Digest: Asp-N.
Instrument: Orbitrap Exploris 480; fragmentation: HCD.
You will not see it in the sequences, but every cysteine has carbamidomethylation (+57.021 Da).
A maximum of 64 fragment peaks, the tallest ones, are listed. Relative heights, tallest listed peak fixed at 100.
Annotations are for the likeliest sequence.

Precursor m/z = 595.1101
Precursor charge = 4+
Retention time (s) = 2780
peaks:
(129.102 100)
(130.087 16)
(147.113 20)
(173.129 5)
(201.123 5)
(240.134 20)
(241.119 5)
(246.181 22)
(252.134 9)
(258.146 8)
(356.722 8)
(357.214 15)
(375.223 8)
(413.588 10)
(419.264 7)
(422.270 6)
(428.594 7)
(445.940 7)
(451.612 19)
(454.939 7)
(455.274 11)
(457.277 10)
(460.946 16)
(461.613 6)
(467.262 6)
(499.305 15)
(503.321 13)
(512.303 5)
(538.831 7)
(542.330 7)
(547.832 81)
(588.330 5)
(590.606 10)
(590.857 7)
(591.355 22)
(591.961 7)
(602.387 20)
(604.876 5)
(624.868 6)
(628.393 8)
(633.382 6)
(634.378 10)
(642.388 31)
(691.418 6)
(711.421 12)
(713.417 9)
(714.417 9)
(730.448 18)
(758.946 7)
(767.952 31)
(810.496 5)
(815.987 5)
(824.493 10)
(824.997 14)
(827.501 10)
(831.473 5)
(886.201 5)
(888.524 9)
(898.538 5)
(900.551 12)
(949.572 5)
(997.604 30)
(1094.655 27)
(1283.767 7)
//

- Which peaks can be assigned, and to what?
  y1 at 147.113; y2 at 246.181; y3 at 375.223; y4 at 503.321; y5 at 602.387; y6 at 730.448; y7^2 at 422.270; y8 at 900.551; y9 at 997.604; y9^2 at 499.305; y10 at 1094.655; y10^2 at 547.832; b2 at 258.146; b4 at 457.277; b6 at 714.417; b7 at 827.501; b9^2 at 542.330; b11 at 1283.767; b11^2 at 642.388; b11^3 at 428.594; b12^3 at 460.946; b14^2 at 767.952; b14^3 at 512.303; b15^2 at 824.493; b16^2 at 888.524; b19^3 at 711.421; y1-H2O at 129.102; y1-NH3 at 130.087; y3-H2O at 357.214; y6-NH3 at 713.417; y6-H2O^2 at 356.722; y10-H2O^2 at 538.831; b2-H2O at 240.134; b2-NH3 at 241.119; b11-H2O^2 at 633.382; b14-H2O^2 at 758.946; b15-NH3^2 at 815.987; parent-H2O^4 at 590.606; parent-NH3^4 at 590.857; internal-SL-CO at 173.129; internal-SL at 201.123; internal-PPG at 252.134; b15^2 M+1 at 824.997

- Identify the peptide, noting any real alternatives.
  KEKAEKLKQSLPPGLQVKEVK (very strong)

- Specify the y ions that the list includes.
  y1, y2, y3, y4, y5, y6, y7, y8, y9 and y10.

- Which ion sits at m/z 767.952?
  The ion b14^2 gives the peak at m/z 767.952; it corresponds to the first 14 residues (KEKAEKLKQSLPPG), charge 2+.

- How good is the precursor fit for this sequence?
  Calculated m/z: 595.1099; error: +0.4 ppm.